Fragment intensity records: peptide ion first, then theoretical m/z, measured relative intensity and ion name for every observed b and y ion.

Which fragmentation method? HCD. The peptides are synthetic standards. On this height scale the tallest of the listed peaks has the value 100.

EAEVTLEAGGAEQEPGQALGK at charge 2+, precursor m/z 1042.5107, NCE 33
147.113/4 "y1"
201.087/15 "b2"
204.134/17 "y2"
317.218/12 "y3"
330.130/25 "b3"
388.255/17 "y4"
429.198/5 "b4"
530.246/7 "b5"
573.336/3 "y6"
670.388/100 "y7"
799.431/9 "y8"
1056.532/7 "y10"
1127.569/7 "y11"
1184.591/7 "y12"
1241.612/18 "y13"
1441.692/8 "y15"
1655.823/4 "y17"

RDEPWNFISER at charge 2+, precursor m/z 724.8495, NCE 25
175.119/63 "y1"
272.135/54 "b2"
391.194/6 "y3"
401.178/100 "b3"
473.214/9 "b7++"
684.310/6 "b5"
798.353/9 "b6"
945.421/9 "b7"
1048.521/77 "y8"
1058.505/20 "b8"
1145.537/6 "b9"
1177.564/37 "y9"
1274.580/46 "b10"
1292.591/14 "y10"

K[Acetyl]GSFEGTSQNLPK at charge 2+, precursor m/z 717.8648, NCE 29
147.113/11 "y1"
228.134/34 "b2"
244.166/100 "y2"
315.166/39 "b3"
471.293/6 "y4"
591.277/6 "b5"
686.383/14 "y6"
787.431/5 "y7"
844.452/40 "y8"
973.495/28 "y9"
1078.480/4 "b10"
1120.563/13 "y10"
1191.564/18 "b11"
1264.617/17 "y12"

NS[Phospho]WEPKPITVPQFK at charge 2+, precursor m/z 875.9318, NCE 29
147.113/8 "y1"
294.181/20 "y2"
519.293/100 "y4"
577.850/15 "y10++"
597.170/9 "b4"
642.372/4 "y11++"
719.409/10 "y6"
735.411/16 "y12++"
818.910/22 "y13++"
929.545/54 "y8"
1154.693/93 "y10"
1232.571/11 "b10"
1283.736/9 "y11"

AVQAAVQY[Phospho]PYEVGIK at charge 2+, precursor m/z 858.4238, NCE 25
147.113/5 "y1"
171.113/11 "b2"
299.171/53 "b3"
317.218/22 "y3"
370.208/52 "b4"
416.287/15 "y4"
441.246/71 "b5"
540.314/37 "b6"
545.329/4 "y5"
588.770/10 "y9++"
638.305/11 "y10++"
668.373/10 "b7"
673.823/4 "y11++"
709.342/7 "y12++"
773.371/29 "y13++"
805.445/55 "y7"
911.402/17 "b8"
1048.475/62 "y8"
1171.518/2 "b10"
1176.534/39 "y9"
1275.602/100 "y10"
1346.639/50 "y11"
1399.629/2 "b12"
1417.676/38 "y12"

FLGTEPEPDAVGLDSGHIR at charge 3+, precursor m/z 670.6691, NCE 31
175.119/11 "y1"
213.135/1 "y3++"
261.160/38 "b2"
285.161/4 "y5++"
288.203/6 "y2"
318.181/10 "b3"
342.675/5 "y6++"
399.217/3 "y7++"
419.229/5 "b4"
425.262/4 "y3"
427.728/10 "y8++"
477.262/5 "y9++"
482.283/9 "y4"
512.780/4 "y10++"
548.271/8 "b5"
569.315/41 "y5"
618.820/92 "y12++"
683.341/5 "y13++"
684.342/41 "y6"
731.868/53 "y14++"
774.367/5 "b7"
796.389/6 "y15++"
797.426/14 "y7"
854.448/100 "y8"
875.424/10 "y17++"
953.516/22 "y9"
986.447/4 "b9"
1024.553/14 "y10"
1057.484/7 "b10"
1139.580/7 "y11"
1213.573/1 "b12"
1236.633/39 "y12"
1365.676/2 "y13"
1462.729/7 "y14"